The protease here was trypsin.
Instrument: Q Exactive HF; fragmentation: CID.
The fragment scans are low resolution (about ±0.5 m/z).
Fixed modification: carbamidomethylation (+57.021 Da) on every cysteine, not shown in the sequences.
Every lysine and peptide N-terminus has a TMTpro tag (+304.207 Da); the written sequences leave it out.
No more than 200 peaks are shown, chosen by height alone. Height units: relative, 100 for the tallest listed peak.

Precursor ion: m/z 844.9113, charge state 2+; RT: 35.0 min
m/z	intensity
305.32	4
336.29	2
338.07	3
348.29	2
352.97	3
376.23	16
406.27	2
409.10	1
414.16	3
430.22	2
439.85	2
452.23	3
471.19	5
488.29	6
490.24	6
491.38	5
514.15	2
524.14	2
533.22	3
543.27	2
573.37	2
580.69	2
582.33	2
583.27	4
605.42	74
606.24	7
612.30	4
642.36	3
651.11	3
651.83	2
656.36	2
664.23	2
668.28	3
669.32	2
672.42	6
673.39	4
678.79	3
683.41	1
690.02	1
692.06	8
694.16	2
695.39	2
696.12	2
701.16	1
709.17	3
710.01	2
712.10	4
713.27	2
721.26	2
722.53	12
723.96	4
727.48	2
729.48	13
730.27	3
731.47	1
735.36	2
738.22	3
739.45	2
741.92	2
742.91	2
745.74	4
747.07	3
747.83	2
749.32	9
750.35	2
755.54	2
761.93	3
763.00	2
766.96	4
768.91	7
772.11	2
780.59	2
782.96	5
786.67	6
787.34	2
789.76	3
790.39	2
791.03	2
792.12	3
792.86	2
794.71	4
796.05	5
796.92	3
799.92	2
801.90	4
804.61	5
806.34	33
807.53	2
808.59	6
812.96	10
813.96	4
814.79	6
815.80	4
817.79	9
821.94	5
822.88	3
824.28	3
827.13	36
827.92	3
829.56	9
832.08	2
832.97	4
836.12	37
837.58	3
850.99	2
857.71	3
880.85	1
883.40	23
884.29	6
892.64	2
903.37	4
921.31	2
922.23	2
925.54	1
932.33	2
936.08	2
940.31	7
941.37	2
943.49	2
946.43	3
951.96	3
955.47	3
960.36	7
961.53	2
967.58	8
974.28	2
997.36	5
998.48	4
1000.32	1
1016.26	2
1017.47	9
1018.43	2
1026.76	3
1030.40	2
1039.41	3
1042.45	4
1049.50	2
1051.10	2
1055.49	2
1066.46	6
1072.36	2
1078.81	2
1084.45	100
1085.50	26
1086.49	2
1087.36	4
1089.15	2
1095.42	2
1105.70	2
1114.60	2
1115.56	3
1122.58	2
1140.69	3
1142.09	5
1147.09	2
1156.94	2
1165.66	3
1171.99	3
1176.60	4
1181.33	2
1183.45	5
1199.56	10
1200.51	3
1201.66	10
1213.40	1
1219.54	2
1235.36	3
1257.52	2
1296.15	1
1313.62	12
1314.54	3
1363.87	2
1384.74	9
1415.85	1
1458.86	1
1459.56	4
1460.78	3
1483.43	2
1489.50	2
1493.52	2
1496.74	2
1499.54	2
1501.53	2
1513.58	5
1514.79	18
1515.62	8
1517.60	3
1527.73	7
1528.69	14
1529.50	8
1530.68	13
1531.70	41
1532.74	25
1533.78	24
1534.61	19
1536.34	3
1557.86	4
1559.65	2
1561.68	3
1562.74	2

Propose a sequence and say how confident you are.
ANDSGGPGGPSPSER (very high)

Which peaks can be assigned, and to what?
488.29: y4 | 672.42: y6 | 729.48: y7 | 883.40: y9 | 1084.45: y12 | 1199.56: y13 | 1313.62: y14 | 376.23: b1 | 605.42: b3 | 749.32: b5 | 806.34: b6 | 903.37: b7 | 960.36: b8 | 1017.47: b9 | 1114.60: b10 | 1201.66: b11 | 1514.79: b14 | 1066.46: y12-18 | 348.29: a1 | 836.12: parent-18^2 | 606.24: b3 M+1 | 673.39: y6 M+1 | 750.35: b5 M+1 | 807.53: b6 M+1 | 884.29: y9 M+1 | 961.53: b8 M+1 | 1018.43: b9 M+1 | 1085.50: y12 M+1 | 1200.51: y13 M+1 | 1314.54: y14 M+1 | 1515.62: b14 M+1